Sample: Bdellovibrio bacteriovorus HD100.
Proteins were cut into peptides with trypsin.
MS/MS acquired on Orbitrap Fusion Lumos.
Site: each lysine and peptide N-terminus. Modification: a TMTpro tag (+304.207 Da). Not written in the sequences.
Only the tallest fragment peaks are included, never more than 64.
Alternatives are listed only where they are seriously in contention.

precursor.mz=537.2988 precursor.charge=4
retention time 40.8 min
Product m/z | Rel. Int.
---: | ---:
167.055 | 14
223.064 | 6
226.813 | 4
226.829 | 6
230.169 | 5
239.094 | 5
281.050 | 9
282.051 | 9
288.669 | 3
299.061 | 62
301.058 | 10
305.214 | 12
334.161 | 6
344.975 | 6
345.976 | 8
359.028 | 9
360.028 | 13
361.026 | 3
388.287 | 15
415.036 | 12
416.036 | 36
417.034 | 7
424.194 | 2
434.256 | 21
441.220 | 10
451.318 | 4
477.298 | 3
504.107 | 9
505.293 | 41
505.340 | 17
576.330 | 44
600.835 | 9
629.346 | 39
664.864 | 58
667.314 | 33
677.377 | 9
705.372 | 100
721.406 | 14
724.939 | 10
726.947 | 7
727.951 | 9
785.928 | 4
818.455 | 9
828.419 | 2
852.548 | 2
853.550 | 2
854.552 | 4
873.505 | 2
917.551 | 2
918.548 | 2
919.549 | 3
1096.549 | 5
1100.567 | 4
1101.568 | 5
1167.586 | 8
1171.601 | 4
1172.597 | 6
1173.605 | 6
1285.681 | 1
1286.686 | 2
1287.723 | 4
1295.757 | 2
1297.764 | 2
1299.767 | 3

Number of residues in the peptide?
Residues: 14.

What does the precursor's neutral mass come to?
With 1.00728 as the proton mass, (m/z − 1.00728) × 4 = 2145.166 Da.

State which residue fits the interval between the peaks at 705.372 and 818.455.
It works out to 113.083, which fits leucine or isoleucine (L/I) (residue mass 113.084).

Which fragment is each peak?
441.220: y3, 667.314: y5, 334.161: y5^2, 600.835: y7^2, 629.346: y8^2, 664.864: y9^2, 721.406: y10^2, 785.928: y11^2, 434.256: b1, 505.293: b2, 576.330: b3, 705.372: b4, 818.455: b5, 424.194: y3-NH3, 477.298: a2, 677.377: a4, 305.214: cleaved tag

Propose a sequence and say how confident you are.
EAAEIAGTKPEHER (99%)

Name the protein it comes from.
Uncharacterized protein (Bd0114, Q6MRH0), residues 119 to 132.